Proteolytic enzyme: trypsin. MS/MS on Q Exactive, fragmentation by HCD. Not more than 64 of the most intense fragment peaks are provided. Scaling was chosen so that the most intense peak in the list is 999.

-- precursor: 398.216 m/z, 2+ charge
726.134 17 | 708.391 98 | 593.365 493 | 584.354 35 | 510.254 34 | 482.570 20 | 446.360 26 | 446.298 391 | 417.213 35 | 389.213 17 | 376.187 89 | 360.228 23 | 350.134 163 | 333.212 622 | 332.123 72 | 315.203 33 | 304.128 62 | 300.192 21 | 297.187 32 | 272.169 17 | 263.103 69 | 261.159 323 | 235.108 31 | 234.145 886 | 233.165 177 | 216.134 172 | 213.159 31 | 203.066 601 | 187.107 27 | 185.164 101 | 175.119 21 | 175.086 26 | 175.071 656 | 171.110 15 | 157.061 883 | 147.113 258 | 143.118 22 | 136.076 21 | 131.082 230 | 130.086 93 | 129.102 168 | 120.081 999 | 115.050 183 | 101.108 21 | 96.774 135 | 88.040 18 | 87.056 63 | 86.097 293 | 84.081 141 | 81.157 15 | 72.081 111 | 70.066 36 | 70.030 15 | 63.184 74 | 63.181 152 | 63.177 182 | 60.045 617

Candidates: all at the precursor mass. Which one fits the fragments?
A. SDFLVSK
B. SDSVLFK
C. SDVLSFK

Choice A (SDFLVSK). Matched ions (b and y): 9 for A, 5 for B and 5 for C.

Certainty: high
Fragment assignments:
60.045: a1
72.081: V immonium
84.081: K-NH3 immonium
86.097: L/I immonium
88.040: D immonium
101.108: K immonium
120.081: F immonium
129.102: y1-H2O
130.086: y1-NH3
147.113: y1
175.071: a2
185.164: LV-CO internal
187.107: VS internal
203.066: b2
213.159: LV internal
216.134: y2-H2O
233.165: FL-CO internal
234.145: y2
235.108: DF-CO internal
261.159: FL internal
263.103: DF internal
297.187: y5 2+
300.192: LVS internal
315.203: y3-H2O
332.123: b3-H2O
333.212: y3
350.134: b3
360.228: FLV internal
376.187: DFL internal
389.213: p-H2O 2+
446.298: y4
593.365: y5
708.391: y6